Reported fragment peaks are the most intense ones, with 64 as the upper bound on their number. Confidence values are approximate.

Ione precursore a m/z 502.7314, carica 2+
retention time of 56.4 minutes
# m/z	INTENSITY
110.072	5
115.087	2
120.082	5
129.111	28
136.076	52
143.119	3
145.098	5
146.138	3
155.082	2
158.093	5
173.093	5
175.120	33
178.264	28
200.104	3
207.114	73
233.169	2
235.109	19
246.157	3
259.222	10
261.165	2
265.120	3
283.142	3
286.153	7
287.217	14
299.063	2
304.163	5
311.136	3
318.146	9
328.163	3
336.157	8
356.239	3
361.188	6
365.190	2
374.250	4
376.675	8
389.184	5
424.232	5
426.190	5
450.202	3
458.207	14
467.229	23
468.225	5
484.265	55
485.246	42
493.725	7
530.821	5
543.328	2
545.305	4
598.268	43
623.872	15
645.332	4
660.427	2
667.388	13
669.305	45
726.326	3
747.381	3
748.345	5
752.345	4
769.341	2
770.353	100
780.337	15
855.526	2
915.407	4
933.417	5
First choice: AYTAMYER, 99%
PTMs: none
Error: +4.9 ppm
Matched intensity: 60%
Bonds covered: 7 of 7
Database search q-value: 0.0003
Protein: Monophenol monooxygenase protein (RHE_PD00076, Q8KIL0)
Residues: 208-215
Measured neutral mass: 1003.448 Da
Assignments: 136.076 [imm. Y]; 145.098 [internal TA-CO]; 155.082 [internal TA-H2O]; 158.093 [y1-NH3]; 173.093 [internal TA]; 175.120 [y1]; 207.114 [a2]; 235.109 [b2]; 265.120 [internal YT]; 286.153 [y2-H2O]; 304.163 [y2]; 318.146 [b3-H2O]; 336.157 [b3]; 376.675 [y6-H2O²⁺]; 389.184 [b4-H2O]; 450.202 [y3-NH3]; 458.207 [y7-H2O²⁺]; 467.229 [y3]; 493.725 [precursor-H2O²⁺]; 598.268 [y4]; 669.305 [y5]; 752.345 [y6-H2O]; 770.353 [y6]; 915.407 [y7-H2O]; 933.417 [y7]

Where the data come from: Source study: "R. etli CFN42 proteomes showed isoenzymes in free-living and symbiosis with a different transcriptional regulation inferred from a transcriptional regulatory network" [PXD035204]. The material is from Rhizobium etli CFN 42. Sample details: strain: CFN42; material: bacteroids from root nodules; setting: symbiosis with Phaseolus vulgaris; time: 18 days post-inoculation. Enzymatic digestion was performed using trypsin. Precursors were fragmented using HCD; instrument: LTQ.